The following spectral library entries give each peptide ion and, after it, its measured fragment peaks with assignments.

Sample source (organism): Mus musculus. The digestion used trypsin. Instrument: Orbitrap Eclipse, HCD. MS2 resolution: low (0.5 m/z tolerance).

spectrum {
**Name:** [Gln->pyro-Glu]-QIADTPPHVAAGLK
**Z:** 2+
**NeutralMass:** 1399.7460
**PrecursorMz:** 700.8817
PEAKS
187.08 : 21
199.05 : 7
204.34 : 8
217.12 : 14
219.13 : 7
243.15 : 7 y2-NH3
244.16 : 7
260.28 : 7 y2
270.04 : 8
288.10 : 9
296.09 : 8 b3
348.19 : 9 y7^2
365.08 : 7
396.87 : 15 y8^2
411.09 : 15 b4
445.34 : 68 y9^2
450.17 : 7
459.37 : 14 y5
486.91 : 7
494.21 : 11 b5-H2O
495.84 : 28 y10^2
501.43 : 8
512.24 : 41 b5
532.20 : 10
548.22 : 11
552.28 : 15
558.48 : 11 y6
580.00 : 17 y12-H2O^2
580.68 : 9
589.22 : 9
593.75 : 16
608.74 : 9
613.21 : 8
639.31 : 13
646.04 : 8
648.28 : 63
678.84 : 8
682.97 : 10
691.85 : 51 parent-H2O^2
695.49 : 14 y7
706.61 : 7
743.31 : 8
747.33 : 8
748.28 : 12
749.24 : 14
792.53 : 40 y8
803.56 : 7
822.94 : 7
843.43 : 8 b8
846.38 : 7
849.49 : 8
866.42 : 46
873.55 : 7
889.49 : 100 y9
890.45 : 16 y9 iso1
903.29 : 7
914.35 : 8
950.22 : 15
965.56 : 34
972.56 : 11 y10-H2O
990.51 : 8 y10
1013.48 : 7 b10
1018.49 : 7
1044.65 : 7
}
Assignment confidence: near certain, 99%

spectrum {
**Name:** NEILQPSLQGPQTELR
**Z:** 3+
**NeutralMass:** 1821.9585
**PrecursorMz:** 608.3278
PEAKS
185.13 : 14
187.17 : 16
201.19 : 7
204.13 : 8
213.22 : 11
215.21 : 20
217.17 : 42
226.13 : 16 b2-H2O
244.14 : 9 b2
245.12 : 11
328.23 : 32
357.28 : 9 b3
359.23 : 7
382.71 : 8
427.58 : 23
440.31 : 6
468.29 : 30
469.28 : 18
485.34 : 9
501.18 : 6 y4-NH3
519.42 : 8
521.41 : 17 y9^2
527.13 : 100
528.35 : 7
550.82 : 13
564.55 : 12
565.24 : 12 y10^2
572.54 : 6
574.45 : 11
581.34 : 11 b5-NH3
590.22 : 13
594.08 : 6
596.11 : 9
613.59 : 7 y11^2
638.86 : 8
669.49 : 6
677.27 : 19 y12^2 or b6-H2O
677.93 : 21
687.43 : 11
733.14 : 9
740.60 : 7
741.68 : 25
743.58 : 7 y6
748.52 : 6
758.64 : 21
769.50 : 9
770.18 : 10
789.87 : 77
790.43 : 59 y14^2
791.16 : 11
800.39 : 11 y7
824.20 : 20
846.29 : 8
847.47 : 10
854.50 : 8
857.55 : 9
859.38 : 6
861.66 : 7
918.48 : 11
928.46 : 6 y8
953.47 : 7
987.35 : 9
1029.60 : 50
1031.52 : 7
}
Assignment confidence: near certain, 99%

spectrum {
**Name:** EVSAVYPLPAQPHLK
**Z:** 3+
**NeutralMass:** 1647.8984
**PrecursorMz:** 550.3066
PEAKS
183.15 : 40
185.13 : 10
187.18 : 9
189.12 : 8
201.14 : 49 a2
211.19 : 20
213.23 : 16
215.13 : 11
229.15 : 14 b2
235.18 : 15
258.09 : 19
267.15 : 10
282.03 : 10
284.19 : 14
298.17 : 15 b3-H2O
338.27 : 8
342.25 : 9
351.24 : 15
369.17 : 19 b4-H2O
373.79 : 8 b7^2
385.35 : 12
387.24 : 10
395.16 : 12
395.86 : 55 y7^2
421.10 : 11
435.21 : 8
437.24 : 14
440.18 : 12
450.17 : 8
468.38 : 22
470.05 : 17
486.29 : 15 b5
494.09 : 44 y4
501.02 : 41 y9^2
524.27 : 12
531.20 : 12
532.24 : 29
533.18 : 10
541.30 : 21
544.24 : 14
582.39 : 54 y10^2
598.26 : 9
599.29 : 9
622.33 : 13 y5
626.27 : 8
631.25 : 13 b6-H2O
649.34 : 16 b6
671.39 : 38
693.41 : 13 y6
704.30 : 8
711.38 : 17 y13^2
769.32 : 10
782.26 : 7
790.39 : 100 y7
790.98 : 19
791.54 : 32
798.42 : 45
800.39 : 43
889.55 : 17
899.51 : 49
911.43 : 24
986.46 : 51
1000.63 : 40 y9
1001.73 : 18 y9 iso1
}
Assignment confidence: near certain, 99%